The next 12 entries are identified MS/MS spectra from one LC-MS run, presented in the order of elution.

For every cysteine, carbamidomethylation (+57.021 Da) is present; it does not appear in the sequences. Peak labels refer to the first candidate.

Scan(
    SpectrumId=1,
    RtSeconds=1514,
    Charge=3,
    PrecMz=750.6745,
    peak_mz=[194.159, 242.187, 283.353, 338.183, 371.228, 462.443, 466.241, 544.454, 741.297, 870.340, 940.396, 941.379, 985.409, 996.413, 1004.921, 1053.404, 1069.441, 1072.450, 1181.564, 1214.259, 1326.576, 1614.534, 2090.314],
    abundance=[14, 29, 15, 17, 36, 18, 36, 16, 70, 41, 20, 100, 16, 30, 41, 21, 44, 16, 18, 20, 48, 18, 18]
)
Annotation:
941.38  y7+
741.30  y5+
1326.58  y11+
1069.44  y8+
870.34  y6+
1004.92  y17++
371.23  b3+
466.24  y3+
996.41  y17-NH3++
242.19  b2+
940.40  y16++
338.18  y2+
Rank 1: LKEAEESHGSLQAECDQYR 99%

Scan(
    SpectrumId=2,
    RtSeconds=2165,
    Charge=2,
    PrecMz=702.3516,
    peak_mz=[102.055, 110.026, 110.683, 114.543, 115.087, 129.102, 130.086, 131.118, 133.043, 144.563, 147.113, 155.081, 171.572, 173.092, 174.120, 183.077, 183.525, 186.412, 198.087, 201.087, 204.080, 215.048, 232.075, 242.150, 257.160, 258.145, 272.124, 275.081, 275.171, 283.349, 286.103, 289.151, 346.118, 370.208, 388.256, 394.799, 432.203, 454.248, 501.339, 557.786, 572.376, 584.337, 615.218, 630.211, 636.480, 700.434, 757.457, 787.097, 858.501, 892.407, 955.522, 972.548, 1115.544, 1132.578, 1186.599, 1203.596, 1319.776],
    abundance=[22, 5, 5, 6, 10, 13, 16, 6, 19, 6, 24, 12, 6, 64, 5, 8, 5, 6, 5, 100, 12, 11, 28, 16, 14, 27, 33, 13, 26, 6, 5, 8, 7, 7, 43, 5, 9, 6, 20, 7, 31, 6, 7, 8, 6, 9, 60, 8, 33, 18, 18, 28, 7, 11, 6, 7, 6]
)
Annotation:
201.09  b2+
173.09  a2+
757.46  y7+
388.26  y3+
858.50  y8+
272.12  b3+
572.38  y5+
972.55  y9+
232.08  internal AC
258.15  y2-NH3+
275.17  y2+
147.11  y1+
102.06  imm E
501.34  y4+
133.04  imm C(cam)
955.52  y9-NH3+
242.15  internal LQ
130.09  y1-NH3+
257.16  y2-H2O+
275.08  internal CN
129.10  y1-H2O+
204.08  internal AC-CO
1132.58  y10+
700.43  y6+
183.08  b2-H2O+
370.21  internal GQAL
1115.54  y10-NH3+
557.79  y10-H2O++
346.12  internal ACN
1186.60  y11-NH3+
Rank 1: AEACNTGQALLQK 99%

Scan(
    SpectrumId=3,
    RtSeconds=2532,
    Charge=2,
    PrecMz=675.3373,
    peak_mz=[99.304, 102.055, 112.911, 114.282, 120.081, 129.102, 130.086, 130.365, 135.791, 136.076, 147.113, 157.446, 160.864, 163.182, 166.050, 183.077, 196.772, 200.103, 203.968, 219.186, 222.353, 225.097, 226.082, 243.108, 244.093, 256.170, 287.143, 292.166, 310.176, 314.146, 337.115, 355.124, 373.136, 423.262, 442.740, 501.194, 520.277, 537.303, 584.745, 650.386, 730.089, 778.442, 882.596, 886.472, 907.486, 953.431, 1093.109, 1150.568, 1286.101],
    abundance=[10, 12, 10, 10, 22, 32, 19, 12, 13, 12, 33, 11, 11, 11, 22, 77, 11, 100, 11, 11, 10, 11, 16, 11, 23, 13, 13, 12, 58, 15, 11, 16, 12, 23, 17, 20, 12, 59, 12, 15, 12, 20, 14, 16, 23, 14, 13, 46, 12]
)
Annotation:
200.10  b2+
183.08  b2-NH3+
537.30  y4+
310.18  y2+
1150.57  y9+
147.11  y1+
129.10  y1-H2O+
244.09  internal NE
423.26  y3+
907.49  y7+
778.44  y6+
501.19  internal QNEE
130.09  y1-NH3+
355.12  internal NEE-H2O
226.08  internal NE-H2O
650.39  y5+
314.15  b3+
373.14  internal NEE
102.06  imm E
292.17  y2-H2O+
520.28  y4-NH3+
136.08  imm Y
243.11  internal QN
Rank 1: AQNEEQINIYK 99%

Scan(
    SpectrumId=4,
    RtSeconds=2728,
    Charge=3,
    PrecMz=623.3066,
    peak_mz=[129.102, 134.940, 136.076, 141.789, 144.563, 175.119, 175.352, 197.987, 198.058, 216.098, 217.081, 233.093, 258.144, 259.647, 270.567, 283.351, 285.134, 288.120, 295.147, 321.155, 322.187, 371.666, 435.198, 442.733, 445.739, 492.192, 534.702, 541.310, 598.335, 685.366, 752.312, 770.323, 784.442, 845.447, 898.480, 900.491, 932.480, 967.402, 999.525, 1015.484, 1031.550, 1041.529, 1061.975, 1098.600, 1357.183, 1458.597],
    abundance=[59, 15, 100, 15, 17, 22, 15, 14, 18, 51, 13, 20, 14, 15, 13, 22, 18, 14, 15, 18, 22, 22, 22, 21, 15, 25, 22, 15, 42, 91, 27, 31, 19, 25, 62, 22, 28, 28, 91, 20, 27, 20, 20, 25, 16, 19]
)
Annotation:
136.08  imm Y
685.37  y5+
999.53  y8+
898.48  y7+
216.10  internal TN
598.34  y4+
770.32  b7+
752.31  b7-H2O+
1098.60  y9+
435.20  b8++
175.12  y1+
233.09  b2-H2O+
784.44  y6+
321.16  y2-NH3+
Rank 1: YSAHSSHVTNVSFLYR 90%

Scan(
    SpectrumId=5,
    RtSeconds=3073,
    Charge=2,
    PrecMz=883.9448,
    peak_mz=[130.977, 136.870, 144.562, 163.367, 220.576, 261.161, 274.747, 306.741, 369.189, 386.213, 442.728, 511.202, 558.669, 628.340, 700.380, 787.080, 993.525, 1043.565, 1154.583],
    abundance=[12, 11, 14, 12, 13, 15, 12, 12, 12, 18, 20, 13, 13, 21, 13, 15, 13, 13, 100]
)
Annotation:
1154.58  y10+
628.34  y5+
386.21  y3+
261.16  b2+
369.19  y3-NH3+
Rank 1: LFSQHPTVNDELPNR 90%

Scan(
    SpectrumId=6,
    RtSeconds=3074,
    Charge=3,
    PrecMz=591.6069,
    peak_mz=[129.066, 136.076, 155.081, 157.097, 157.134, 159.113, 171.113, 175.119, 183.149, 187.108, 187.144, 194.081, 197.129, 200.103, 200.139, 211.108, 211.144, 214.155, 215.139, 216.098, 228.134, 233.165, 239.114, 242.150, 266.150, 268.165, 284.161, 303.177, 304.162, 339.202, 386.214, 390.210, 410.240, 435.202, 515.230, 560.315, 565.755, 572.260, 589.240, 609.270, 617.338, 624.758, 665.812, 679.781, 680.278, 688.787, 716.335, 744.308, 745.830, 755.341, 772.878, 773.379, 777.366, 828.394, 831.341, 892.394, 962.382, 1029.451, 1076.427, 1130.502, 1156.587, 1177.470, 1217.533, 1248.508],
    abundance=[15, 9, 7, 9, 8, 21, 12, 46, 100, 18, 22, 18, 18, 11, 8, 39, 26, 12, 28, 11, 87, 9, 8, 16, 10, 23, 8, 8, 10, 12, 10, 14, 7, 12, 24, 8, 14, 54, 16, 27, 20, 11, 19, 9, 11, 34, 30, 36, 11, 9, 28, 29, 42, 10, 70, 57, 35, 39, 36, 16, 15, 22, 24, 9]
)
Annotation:
831.34  y7+
572.26  y4+
175.12  y1+
744.31  y6+
1076.43  y9+
962.38  y8+
688.79  y13++
268.17  internal PLG
1177.47  y10+
159.11  a2+
187.11  b2+
589.24  y10++
242.15  internal LGA
435.20  y3+
339.20  internal PLGA
680.28  y13-NH3++
200.10  internal GAA
624.76  y11++
266.15  b3-H2O+
304.16  y2+
1248.51  y11+
679.78  y13-H2O++
284.16  b3+
410.24  internal PLGAA
Rank 1: VSPLGAATNMSGDHMER 99%
Likely co-fragmented peptide: VQITLSTHDCGGLSQR, charge 3, m/z 591.30; its peaks: b2+ 228.13, y2+ 303.18, y3+ 390.21, y5+ 560.32, y6+ 617.34, y7+ 777.37, y8+ 892.39, y9+ 1029.45, y10+ 1130.50, y11+ 1217.53

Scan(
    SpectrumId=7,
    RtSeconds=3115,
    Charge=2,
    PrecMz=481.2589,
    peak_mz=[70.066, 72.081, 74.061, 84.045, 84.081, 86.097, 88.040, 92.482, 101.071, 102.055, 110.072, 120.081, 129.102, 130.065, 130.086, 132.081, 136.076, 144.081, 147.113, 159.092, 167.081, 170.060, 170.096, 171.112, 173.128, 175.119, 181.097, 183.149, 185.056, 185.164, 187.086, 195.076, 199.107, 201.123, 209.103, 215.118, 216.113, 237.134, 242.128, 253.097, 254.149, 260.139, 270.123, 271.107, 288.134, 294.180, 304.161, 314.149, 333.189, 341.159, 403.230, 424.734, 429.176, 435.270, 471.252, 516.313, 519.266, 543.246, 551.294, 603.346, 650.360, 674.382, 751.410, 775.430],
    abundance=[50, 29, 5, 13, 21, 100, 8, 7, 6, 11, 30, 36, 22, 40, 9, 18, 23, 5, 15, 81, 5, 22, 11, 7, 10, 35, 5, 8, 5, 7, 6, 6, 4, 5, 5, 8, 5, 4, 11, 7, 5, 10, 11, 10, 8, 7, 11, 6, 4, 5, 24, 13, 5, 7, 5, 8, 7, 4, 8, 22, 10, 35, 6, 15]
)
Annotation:
86.10  imm L/I
159.09  imm W
674.38  y6+
175.12  y1+
72.08  imm V
403.23  y3+
603.35  y5+
775.43  y7+
84.05  imm E-H2O
270.12  b2-H2O+
304.16  y2+
102.06  imm E
173.13  internal SI-CO
260.14  a2+
516.31  y4+
288.13  b2+
201.12  internal SI
74.06  imm T
341.16  b3-H2O+
Rank 1: WTASIVER 99%

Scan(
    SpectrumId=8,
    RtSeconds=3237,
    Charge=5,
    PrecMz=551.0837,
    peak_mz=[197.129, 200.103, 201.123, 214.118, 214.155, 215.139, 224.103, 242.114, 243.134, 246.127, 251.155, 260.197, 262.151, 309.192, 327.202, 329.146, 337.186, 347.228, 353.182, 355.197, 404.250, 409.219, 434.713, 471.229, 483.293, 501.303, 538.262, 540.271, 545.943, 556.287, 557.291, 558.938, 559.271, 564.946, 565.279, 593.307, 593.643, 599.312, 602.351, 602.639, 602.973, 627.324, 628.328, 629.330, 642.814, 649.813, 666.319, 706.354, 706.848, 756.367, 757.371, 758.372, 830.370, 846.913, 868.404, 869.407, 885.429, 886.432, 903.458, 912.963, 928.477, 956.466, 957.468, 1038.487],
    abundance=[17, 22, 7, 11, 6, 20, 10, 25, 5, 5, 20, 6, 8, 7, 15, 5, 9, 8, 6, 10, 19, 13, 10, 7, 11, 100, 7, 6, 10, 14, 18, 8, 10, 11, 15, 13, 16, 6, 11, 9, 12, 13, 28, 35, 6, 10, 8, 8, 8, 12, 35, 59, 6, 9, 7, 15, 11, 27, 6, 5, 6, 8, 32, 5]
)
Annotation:
501.30  y5+
242.11  internal PGS
251.16  y5++
215.14  a2+
404.25  y4+
593.31  y11++
483.29  y5-H2O+
602.35  y6+
224.10  internal PGS-H2O
649.81  b13-H2O++
355.20  internal PGSL
846.91  b17-H2O++
347.23  y3+
706.85  b14-NH3++
706.35  b14-H2O++
471.23  b9-H2O++
260.20  y2+
903.46  b18-H2O++
928.48  y8+
243.13  b2+
Rank 1: ELAVHQSGHNSGVIHSGIYYTPGSLK 90%

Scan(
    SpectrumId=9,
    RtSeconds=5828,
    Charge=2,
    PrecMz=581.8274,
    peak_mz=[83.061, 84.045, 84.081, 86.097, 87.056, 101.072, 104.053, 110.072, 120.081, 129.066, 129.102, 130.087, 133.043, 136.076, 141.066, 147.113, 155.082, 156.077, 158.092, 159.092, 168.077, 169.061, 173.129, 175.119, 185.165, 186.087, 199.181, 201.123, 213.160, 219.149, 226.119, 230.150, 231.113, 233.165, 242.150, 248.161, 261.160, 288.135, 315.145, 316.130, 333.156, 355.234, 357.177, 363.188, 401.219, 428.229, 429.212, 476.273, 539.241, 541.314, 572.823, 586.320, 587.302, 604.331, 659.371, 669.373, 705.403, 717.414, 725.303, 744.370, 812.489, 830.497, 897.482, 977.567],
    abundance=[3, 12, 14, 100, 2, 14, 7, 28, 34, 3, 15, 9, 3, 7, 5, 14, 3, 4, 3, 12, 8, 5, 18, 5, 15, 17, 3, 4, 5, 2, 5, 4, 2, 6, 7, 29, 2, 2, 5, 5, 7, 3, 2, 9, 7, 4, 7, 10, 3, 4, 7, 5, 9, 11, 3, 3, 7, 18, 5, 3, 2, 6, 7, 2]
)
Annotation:
86.10  imm L/I
120.08  imm F
248.16  y2+
717.41  y6+
186.09  b2+
129.10  y1-H2O+
84.08  imm K-NH3
147.11  y1+
101.07  a1+
84.05  imm Q-NH3
604.33  y5+
476.27  y4+
363.19  y3+
587.30  y5-NH3+
130.09  y1-NH3+
168.08  b2-H2O+
897.48  b8-H2O+
572.82  precursor-H2O++
429.21  b4-NH3+
333.16  b3+
242.15  internal LQ
830.50  y7+
233.17  internal FL-CO
586.32  y5-H2O+
316.13  b3-NH3+
315.15  b3-H2O+
169.06  b2-NH3+
428.23  b4-H2O+
541.31  b5-H2O+
230.15  y2-H2O+
669.37  b6-H2O+
355.23  internal LLQ
158.09  a2+
977.57  y8+
357.18  internal QLD
812.49  y7-H2O+
261.16  internal FL
Rank 1: QGFLLQLDTK 99%

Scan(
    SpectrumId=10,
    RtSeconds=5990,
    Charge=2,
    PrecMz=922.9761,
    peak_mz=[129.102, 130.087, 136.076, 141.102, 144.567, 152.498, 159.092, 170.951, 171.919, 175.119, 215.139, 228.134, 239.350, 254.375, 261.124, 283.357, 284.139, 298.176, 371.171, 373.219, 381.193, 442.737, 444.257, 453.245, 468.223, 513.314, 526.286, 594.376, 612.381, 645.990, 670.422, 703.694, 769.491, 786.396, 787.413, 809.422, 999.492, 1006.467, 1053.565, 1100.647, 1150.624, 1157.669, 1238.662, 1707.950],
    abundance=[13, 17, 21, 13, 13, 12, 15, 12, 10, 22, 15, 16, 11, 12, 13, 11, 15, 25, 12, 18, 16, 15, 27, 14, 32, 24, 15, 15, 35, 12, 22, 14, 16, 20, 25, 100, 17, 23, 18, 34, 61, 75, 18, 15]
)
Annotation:
1157.67  y11+
1100.65  y10+
444.26  y4+
175.12  y1+
670.42  y6+
136.08  imm Y
373.22  y3+
769.49  y7+
215.14  a2+
Rank 1: IEDSDQGPYAVILAPTR 90%

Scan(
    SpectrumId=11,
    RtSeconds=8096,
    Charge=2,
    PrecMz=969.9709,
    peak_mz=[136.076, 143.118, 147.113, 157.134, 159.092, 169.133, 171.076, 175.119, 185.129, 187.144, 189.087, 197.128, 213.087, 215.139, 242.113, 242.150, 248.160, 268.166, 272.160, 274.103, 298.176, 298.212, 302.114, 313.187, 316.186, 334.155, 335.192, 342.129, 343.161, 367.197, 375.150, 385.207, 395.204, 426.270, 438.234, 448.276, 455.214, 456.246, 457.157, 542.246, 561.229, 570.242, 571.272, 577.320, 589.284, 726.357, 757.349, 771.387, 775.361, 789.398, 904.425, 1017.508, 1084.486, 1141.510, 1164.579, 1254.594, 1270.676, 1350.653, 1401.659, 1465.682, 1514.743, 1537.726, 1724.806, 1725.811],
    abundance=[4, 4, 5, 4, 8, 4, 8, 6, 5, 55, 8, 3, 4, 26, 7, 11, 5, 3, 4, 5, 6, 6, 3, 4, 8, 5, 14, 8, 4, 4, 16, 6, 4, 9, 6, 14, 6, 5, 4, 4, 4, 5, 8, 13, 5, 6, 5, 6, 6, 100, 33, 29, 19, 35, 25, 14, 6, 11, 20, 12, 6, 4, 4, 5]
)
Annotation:
789.40  y7+
187.14  a2+
904.43  y8+
1017.51  y9+
215.14  b2+
1164.58  y10+
375.15  internal TSAD
335.19  y3+
448.28  y4+
577.32  y5+
1465.68  y12+
1350.65  y11+
316.19  b3+
189.09  internal TS
159.09  imm W
342.13  internal PDE
171.08  internal TS-H2O
571.27  b6-H2O+
455.21  internal PDEL
775.36  b7+
771.39  y7-H2O+
385.21  b4-H2O+
298.18  b3-H2O+
248.16  y2+
147.11  y1+
456.25  b5-H2O+
1725.81  y15+ isotope
274.10  internal SAD
589.28  b6+
757.35  b7-H2O+
334.16  internal WF
457.16  internal DPDE
213.09  internal DP
1724.81  y15+
542.25  internal PDELS
197.13  b2-H2O+
302.11  internal DW
Rank 1: TITSADWFLDPDELSTK 99%
Likely co-fragmented peptide: LALQIFLGPCTPYQYR, charge 2, m/z 970.51; its peaks: y1+ 175.12, b2+ 185.13, b3+ 298.21, b4+ 426.27, y5+ 726.36, y8+ 1084.49, y9+ 1141.51, y10+ 1254.59, y11+ 1401.66, y12+ 1514.74

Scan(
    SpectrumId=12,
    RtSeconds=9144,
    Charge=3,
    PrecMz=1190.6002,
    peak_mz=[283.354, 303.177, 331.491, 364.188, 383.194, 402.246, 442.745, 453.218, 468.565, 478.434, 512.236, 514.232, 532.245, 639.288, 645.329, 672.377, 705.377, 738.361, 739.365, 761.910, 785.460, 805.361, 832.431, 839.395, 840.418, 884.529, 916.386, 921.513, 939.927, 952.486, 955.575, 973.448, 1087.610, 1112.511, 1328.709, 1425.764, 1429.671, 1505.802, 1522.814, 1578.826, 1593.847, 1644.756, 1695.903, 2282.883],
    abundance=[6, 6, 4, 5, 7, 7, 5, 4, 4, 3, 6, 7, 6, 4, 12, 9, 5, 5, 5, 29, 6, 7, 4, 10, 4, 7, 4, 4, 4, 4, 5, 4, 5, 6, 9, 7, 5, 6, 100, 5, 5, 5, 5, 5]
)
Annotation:
1522.81  y15+
761.91  y15++
645.33  b6+
1328.71  y13+
672.38  y6+
884.53  y8+
383.19  internal PAVD
514.23  b5-H2O+
1425.76  y14+
805.36  b7+
402.25  y3+
1505.80  y15-NH3+
512.24  internal PAVDE
785.46  y7+
532.25  b5+
303.18  y2+
955.58  y9+
1593.85  y16+
1429.67  b13+
973.45  b9+
Rank 1: TMLDALCPAVDELMTLTTAPPGGQMAVLQAAVQR 90%

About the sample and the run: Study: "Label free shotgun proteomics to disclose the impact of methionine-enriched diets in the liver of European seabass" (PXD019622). Sample source (organism): Dicentrarchus labrax. The enzyme used for digestion was trypsin. Spectra from Q Exactive.